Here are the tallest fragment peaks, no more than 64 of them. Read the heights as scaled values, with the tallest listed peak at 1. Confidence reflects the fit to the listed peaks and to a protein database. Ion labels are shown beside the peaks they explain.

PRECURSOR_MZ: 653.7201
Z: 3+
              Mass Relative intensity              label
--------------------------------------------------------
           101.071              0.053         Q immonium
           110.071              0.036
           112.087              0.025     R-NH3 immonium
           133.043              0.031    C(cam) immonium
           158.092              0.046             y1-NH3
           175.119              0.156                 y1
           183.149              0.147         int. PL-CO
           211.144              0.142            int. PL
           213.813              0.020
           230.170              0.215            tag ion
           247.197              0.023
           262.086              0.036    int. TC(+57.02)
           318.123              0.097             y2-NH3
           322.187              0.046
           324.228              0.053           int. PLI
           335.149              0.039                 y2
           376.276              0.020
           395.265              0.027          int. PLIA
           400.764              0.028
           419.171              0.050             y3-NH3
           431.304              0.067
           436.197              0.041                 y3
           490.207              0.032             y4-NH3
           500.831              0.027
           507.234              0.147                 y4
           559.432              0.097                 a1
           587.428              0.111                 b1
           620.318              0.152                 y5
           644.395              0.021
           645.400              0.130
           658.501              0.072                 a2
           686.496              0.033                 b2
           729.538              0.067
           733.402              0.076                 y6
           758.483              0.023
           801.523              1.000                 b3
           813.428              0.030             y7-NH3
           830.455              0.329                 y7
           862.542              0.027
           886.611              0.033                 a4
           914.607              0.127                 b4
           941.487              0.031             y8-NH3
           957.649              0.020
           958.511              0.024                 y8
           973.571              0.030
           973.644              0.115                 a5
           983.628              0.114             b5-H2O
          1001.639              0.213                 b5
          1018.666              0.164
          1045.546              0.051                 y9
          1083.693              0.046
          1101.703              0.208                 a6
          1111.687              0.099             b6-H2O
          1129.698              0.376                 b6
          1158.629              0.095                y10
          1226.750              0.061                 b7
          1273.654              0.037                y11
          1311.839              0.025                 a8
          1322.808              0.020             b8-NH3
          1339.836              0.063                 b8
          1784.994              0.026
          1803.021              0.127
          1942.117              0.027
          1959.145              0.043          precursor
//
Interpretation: (+229.16)-K(+229.16)VDLSQPLIATC(+57.02)R
P(correct): 0.99
Calculated mass: 1958.1389 Da | Intensity explained: 84% | Cleavages seen: 12 of 12 | Protein match: Thiosulfate sulfurtransferase (TST, Q16762) | Species: Homo sapiens | Neutral mass: 1958.138 Da | Residues whose order the peaks leave open: none

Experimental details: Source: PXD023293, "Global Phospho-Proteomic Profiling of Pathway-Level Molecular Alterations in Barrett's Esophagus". Species: Homo sapiens. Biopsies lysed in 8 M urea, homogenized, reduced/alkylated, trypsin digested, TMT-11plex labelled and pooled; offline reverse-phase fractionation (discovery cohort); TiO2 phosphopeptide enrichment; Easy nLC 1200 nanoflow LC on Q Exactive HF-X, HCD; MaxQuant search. The sample: material: esophageal biopsy; multiplexed: Barrett's esophagus, paired adjacent normal and non-Barrett's control biopsies. Enzyme: trypsin. Instrument | Q Exactive HF-X. Charge deconvolution was applied to those fragments whose charge was readable.